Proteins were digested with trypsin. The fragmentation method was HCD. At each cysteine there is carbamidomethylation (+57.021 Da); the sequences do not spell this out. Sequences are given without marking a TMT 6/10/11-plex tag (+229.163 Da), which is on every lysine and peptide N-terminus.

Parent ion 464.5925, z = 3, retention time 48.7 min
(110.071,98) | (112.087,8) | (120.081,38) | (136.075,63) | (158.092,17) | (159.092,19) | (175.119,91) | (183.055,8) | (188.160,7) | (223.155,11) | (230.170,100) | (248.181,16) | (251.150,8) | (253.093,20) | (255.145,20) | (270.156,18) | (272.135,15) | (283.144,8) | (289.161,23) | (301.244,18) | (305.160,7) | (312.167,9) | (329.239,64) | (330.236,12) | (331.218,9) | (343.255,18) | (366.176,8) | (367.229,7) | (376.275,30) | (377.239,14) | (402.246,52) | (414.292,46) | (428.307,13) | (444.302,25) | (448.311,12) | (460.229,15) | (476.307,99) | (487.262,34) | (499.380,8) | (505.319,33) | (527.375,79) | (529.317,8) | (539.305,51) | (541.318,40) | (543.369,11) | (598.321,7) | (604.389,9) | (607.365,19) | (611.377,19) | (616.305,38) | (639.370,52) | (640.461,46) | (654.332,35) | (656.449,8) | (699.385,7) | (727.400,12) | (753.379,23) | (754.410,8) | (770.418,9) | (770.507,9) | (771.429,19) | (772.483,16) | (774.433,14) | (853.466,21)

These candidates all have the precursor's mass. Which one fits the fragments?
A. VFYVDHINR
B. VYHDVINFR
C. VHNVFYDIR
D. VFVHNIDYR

A

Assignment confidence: confident, 99%
Annotated peaks:
y1+: 175.119
y2+: 289.161
y3+: 402.246
y4+: 539.305
y4++: 270.156
y5+: 654.332
b1+: 329.239
b2+: 476.307
b3+: 639.370
b5+: 853.466
y1-NH3+: 158.092
y2-NH3+: 272.135
a1+: 301.244
a2+: 448.311
a3+: 611.377
int HI-CO: 223.155
int HI: 251.150
int DH: 253.093
int DHI: 366.176
immonium H: 110.071
immonium R-NH3: 112.087
immonium F: 120.081
immonium Y: 136.075
cleaved tag: 230.170
Likely also present: LALLHEGTGPR (3+, m/z 464.94): b2+ 414.292, y5+ 487.262, b3+ 527.375, y6+ 616.305, b4+ 640.461